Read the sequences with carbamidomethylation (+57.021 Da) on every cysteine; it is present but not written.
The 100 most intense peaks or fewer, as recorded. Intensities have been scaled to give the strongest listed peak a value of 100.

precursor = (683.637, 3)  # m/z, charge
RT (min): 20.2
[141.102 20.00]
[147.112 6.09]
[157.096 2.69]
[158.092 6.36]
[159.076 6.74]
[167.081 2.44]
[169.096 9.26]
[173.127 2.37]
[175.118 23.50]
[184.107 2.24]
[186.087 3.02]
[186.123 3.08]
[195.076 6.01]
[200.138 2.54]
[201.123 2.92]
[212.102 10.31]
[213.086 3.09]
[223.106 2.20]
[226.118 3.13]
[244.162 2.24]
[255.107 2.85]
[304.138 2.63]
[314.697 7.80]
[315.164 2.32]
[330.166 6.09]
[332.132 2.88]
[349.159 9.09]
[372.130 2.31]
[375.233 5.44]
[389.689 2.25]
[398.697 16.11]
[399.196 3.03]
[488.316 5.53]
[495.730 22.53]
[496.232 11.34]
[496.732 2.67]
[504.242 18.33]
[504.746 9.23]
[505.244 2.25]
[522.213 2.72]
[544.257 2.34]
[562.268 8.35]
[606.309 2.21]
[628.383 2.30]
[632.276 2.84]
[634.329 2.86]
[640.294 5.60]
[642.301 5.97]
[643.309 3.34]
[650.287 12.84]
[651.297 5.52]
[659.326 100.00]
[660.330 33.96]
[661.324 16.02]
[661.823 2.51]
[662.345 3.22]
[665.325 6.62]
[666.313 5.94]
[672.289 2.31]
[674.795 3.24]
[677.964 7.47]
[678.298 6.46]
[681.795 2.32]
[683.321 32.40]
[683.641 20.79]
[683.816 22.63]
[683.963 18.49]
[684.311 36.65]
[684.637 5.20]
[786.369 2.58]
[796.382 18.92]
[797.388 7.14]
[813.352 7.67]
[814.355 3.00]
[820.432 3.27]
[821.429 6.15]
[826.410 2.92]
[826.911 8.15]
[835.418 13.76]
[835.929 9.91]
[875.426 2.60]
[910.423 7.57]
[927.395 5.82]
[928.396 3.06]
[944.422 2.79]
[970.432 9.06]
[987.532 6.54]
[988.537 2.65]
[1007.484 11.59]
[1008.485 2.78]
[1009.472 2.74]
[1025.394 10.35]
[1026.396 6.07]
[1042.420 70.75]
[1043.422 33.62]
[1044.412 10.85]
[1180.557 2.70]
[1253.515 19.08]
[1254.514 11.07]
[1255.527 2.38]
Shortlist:
  RDFSGSYNDPNHPNCIR, probability 99%
Molecular formula: C85H125N29O29S
Monoisotopic mass: 2047.8919 Da
Cleavages seen: 9 of 16
From protein: Uncharacterized protein (PTTT1_LOCUS27917, A0A8J9SB45)
Observed mass: 2047.889 Da
Residues whose order the peaks leave open: R1-S6, N14-I16
Peak identities: y1+ = 175.118, y4+ = 562.268, y5+ = 659.326, y5++ = 330.166, y6+ = 796.382, y6++ = 398.697, y7+ = 910.423, y8+ = 1007.484, y8++ = 504.242, b6+ = 650.287, b7+ = 813.352, b8+ = 927.395, b9+ = 1042.420, b11+ = 1253.515, y1-NH3+ = 158.092, y5-NH3+ = 642.301, y8-NH3++ = 495.730, b2-NH3+ = 255.107, b6-H2O+ = 632.276, b9-NH3+ = 1025.394, precursor-NH3+++ = 677.964, int PN-CO = 184.107, int PN = 212.102, int DP = 213.086, int PNH = 349.159, int PNC = 372.130, y6++ M+1 = 399.196, y8-NH3++ M+1 = 496.232, y8-NH3++ M+2 = 496.732, y8++ M+1 = 504.746, y8++ M+2 = 505.244, y5-NH3+ M+1 = 643.309, b6+ M+1 = 651.297, y5+ M+1 = 660.330, precursor-NH3+++ M+1 = 678.298, y6+ M+1 = 797.388, b7+ M+1 = 814.355, b8+ M+1 = 928.396, y8+ M+1 = 1008.485, b9-NH3+ M+1 = 1026.396, b9+ M+1 = 1043.422, b11+ M+1 = 1254.514, b11+ M+2 = 1255.527

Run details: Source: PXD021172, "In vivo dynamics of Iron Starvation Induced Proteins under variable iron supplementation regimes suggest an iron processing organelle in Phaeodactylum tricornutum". The specimen is from Phaeodactylum tricornutum. Conditions of this sample: material: cells. Proteins were subjected to digestion with trypsin. Analysis was carried out on Q Exactive Plus.